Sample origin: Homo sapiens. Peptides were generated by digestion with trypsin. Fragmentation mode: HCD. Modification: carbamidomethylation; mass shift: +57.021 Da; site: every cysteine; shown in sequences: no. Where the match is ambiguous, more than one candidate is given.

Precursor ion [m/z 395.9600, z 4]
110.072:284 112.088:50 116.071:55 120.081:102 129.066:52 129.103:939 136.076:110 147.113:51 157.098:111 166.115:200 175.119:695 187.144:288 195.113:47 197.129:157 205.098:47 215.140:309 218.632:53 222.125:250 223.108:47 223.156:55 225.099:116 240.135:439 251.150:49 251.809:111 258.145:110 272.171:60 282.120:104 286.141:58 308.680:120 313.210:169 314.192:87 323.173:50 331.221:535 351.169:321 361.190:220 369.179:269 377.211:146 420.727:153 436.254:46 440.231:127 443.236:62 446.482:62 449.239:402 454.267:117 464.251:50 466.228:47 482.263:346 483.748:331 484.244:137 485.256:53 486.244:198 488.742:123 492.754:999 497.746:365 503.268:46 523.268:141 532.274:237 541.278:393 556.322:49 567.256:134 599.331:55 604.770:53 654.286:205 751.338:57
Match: EKELPSGSHIGDRR
How sure: very strong, 99%
Mods: none
Chemical formula: C65H109N23O23
Theoretical neutral mass: 1579.8067 Da
Error: +2.7 ppm
Bond coverage: 10 of 13
Protein match: Zinc finger and SCAN domain-containing protein 29 (ZSCAN29, Q8IWY8)
Position in protein: 202-215
Protein's organism: Homo sapiens
Residues the ladder does not order: E1-K2, E3-L4, G11-D12
Ion assignments:
y1: 175.119
y2: 331.221
y2 2+: 166.115
y4: 503.268
y5 2+: 308.680
y6 2+: 377.211
y6 3+: 251.809
y7 2+: 420.727
y8 2+: 449.239
y9 2+: 492.754
y10 2+: 541.278
y10 3+: 361.190
b2: 258.145
y2-H2O: 313.210
y2-NH3: 314.192
y4-H2O: 485.256
y4-NH3: 486.244
y5-NH3: 599.331
y8-H2O 2+: 440.231
y9-H2O 2+: 483.748
y9-NH3 2+: 484.244
y10-H2O 2+: 532.274
b2-H2O: 240.135
b3-H2O: 369.179
b4-H2O: 482.263
int. HI-CO: 223.156
int. SH: 225.099
int. HI: 251.150
int. GSH: 282.120
int. IGD: 286.141
immonium H: 110.072
immonium R-NH3: 112.088